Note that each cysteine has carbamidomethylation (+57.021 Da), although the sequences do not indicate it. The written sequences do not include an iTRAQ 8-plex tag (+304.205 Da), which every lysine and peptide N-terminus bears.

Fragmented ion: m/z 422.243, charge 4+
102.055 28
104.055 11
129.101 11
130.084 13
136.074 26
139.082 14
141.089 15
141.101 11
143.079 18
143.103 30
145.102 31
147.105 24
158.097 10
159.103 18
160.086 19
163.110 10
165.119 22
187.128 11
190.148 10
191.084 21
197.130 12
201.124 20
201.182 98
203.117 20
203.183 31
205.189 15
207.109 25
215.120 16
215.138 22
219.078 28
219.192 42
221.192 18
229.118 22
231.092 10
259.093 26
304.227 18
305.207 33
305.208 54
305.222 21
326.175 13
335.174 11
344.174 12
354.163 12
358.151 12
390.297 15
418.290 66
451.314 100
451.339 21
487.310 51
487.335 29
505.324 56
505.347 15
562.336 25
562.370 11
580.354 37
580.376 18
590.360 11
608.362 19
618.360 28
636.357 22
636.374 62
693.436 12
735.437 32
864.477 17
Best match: ISMVEELEK
Confidence in the match: very high, 99%
Modifications: only the fixed ones | Calculated mass: 1684.9531 Da | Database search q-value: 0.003 | Protein: Lysine--tRNA ligase (Kars1, Q99MN1) | Organism: Mus musculus | Observed mass: 1684.943 Da
Fragment assignments: imm. E at 102.055 | imm. M at 104.055 | whole tag at 305.208 | a1 at 390.297 | b1 at 418.290 | y1 at 451.314 | b2-H2O at 487.310 | b2 at 505.324 | y2-H2O at 562.336 | y2 at 580.354 | a3 at 608.362 | b3-H2O at 618.360 | b3 at 636.374 | y3 at 693.436 | b4 at 735.437 | b5 at 864.477

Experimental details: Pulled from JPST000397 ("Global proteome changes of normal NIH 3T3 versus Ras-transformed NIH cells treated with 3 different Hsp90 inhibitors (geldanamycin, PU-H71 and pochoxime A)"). Sampled organism(s): Mus musculus. Sample details: material: cultured fibroblast cells; time: 24 h treatment; medium: DMEM with 10% fetal bovine serum; mixed in run: normal NIH-3T3 and Ras-transformed NIH-3T3 cells treated with vehicle (DMSO), geldanamycin, PU-H71 or pochoxime A. Enzymatic digestion was performed using trypsin. MS instrument: TripleTOF 5600.